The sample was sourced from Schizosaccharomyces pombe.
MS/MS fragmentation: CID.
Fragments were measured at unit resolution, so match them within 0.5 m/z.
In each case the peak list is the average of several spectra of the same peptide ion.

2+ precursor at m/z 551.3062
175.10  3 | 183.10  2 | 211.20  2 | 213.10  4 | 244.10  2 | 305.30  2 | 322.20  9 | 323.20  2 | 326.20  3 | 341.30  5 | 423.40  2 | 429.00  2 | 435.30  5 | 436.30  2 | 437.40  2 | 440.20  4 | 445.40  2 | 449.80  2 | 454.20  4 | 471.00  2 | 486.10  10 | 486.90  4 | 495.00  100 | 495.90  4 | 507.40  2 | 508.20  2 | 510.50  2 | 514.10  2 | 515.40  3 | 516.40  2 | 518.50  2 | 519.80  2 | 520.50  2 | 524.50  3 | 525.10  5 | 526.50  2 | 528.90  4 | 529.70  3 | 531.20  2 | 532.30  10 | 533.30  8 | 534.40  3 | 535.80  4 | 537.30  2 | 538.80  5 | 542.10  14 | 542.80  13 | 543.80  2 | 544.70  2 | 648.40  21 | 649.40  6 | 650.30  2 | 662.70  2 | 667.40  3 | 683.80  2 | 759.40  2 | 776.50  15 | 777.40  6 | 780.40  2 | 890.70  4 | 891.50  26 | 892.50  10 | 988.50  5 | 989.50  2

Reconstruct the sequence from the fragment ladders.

The precursor has m/z 551.3062 and charge 2+, which gives a neutral mass of 1100.598 Da.

y series read C-terminus first; origin at water plus a proton (19.018):
y1 175.10: +156.08 = R
y2 322.20: +147.10 = F
y3 435.30: +113.10 = L/I
y5 648.40: +213.10 = tentatively G + R, or N + V, order unknown
y6 776.50: +128.10 = K/Q
y7 891.50: +115.00 = D
y8 988.50: +97.00 = P
From the last y ion to the whole peptide (MH+): 113.11 = L/I

b series read N-terminus first; origin at a proton (1.007):
b2 211.20: +210.19 = tentatively L/I + P, order unknown
b3 326.20: +115.00 = D
b4 454.20: +128.00 = K/Q
b6 667.40: +213.20 = tentatively G + R, or N + V, order unknown
b7 780.40: +113.00 = L/I
Taking water and the last b ion from MH+ leaves 303.19 = tentatively F + R, or M(+15.99) + R, order unknown

These steps get as far as LPD(K/Q)[gap 213.20]LFR, leaving the gaps open. Read L as L or I.

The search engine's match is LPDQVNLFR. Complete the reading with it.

213.20 = VN (calculated 213.111)
Peptide mass: 1100.598 Da (calculated).

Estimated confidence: firm, 99%
Identified fragments:
- 175.10: y(1)
- 183.10: a(2)
- 211.20: b(2)
- 322.20: y(2)
- 326.20: b(3)
- 435.30: y(3)
- 454.20: b(4)
- 495.00: y(8)²⁺
- 532.30: y(4)-NH3
- 542.10: precursor-H2O²⁺
- 648.40: y(5)
- 667.40: b(6)
- 759.40: y(6)-NH3
- 776.50: y(6)
- 777.40: y(6) M+1
- 780.40: b(7)
- 891.50: y(7)
- 892.50: y(7) M+1
- 988.50: y(8)
- 989.50: y(8) M+1